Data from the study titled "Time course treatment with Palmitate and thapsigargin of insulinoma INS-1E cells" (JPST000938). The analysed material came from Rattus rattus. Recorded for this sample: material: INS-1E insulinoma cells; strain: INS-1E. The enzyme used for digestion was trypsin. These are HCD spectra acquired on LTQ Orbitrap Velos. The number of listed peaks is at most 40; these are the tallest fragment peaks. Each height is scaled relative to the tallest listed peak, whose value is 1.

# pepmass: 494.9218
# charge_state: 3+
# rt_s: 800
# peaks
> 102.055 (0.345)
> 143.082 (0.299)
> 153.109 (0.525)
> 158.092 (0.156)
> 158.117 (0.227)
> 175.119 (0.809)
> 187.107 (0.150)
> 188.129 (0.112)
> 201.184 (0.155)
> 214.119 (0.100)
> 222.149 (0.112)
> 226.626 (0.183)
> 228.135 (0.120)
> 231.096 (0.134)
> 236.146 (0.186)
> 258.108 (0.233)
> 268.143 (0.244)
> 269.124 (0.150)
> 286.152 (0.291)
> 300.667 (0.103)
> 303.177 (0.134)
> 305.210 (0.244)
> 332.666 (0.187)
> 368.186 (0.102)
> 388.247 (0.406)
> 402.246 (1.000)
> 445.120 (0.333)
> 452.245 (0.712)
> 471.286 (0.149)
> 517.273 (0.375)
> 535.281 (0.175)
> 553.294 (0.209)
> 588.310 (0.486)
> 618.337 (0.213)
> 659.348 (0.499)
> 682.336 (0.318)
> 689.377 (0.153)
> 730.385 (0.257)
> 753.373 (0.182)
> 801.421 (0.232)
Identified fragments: [(102.055, "imm. E"), (143.082, "int AA"), (158.092, "y1-NH3"), (175.119, "y1"), (214.119, "int AAA"), (228.135, "int VQ"), (231.096, "int TE"), (258.108, "int AAD"), (286.152, "y2-NH3"), (303.177, "y2"), (305.210, "whole tag"), (402.246, "y3"), (452.245, "b1"), (517.273, "y4"), (535.281, "b2-H2O"), (553.294, "b2"), (588.310, "y5"), (618.337, "b3-CH4SO"), (659.348, "y6"), (682.336, "b3"), (689.377, "b4-CH4SO"), (730.385, "y7"), (753.373, "b4"), (801.421, "y8")]
Suggested sequence: [+304.2054]-M[+15.9949]TEAAAADVQR
Conf.: 0.99
Modified residues: an iTRAQ 8-plex tag on the N-terminus and oxidation on M1 | Error: -1.0 ppm | Cleavages seen: 10 of 10 | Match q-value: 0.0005 | Protein: Cytosolic non-specific dipeptidase (Cndp2, Q6Q0N1) | Precursor neutral mass: 1481.744 Da